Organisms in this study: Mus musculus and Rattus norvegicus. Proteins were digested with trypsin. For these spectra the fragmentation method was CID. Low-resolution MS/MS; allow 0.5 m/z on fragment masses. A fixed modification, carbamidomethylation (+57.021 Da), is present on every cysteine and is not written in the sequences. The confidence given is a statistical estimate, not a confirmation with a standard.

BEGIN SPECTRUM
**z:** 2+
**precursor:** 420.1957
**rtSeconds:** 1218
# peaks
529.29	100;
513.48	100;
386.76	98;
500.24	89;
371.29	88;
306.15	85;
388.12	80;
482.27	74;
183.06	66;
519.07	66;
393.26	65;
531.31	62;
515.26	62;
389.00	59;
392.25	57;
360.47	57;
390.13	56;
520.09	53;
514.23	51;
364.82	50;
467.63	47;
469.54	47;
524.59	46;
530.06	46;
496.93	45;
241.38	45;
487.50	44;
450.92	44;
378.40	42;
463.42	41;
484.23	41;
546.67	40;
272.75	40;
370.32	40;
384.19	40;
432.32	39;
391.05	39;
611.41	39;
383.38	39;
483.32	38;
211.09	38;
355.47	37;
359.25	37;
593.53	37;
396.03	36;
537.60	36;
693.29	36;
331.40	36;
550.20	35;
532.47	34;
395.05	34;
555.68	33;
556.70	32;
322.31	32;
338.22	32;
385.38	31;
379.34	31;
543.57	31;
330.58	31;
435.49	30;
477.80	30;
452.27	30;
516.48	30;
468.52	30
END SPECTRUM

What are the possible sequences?
[Gln->pyro-Glu]-QVEESHK (very high, 98%)

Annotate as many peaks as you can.
y3+ = 371.29 | y4+ = 500.24 | b2+ = 211.09 | b6+ = 693.29 | b4-NH3+ = 452.27

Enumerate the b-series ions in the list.
b2 and b6.

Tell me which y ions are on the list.
y3 and y4.

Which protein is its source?
Noelin (Olfm1, O88998, Mus musculus), residues 138 to 144; it is shared, with other genes numbering 1.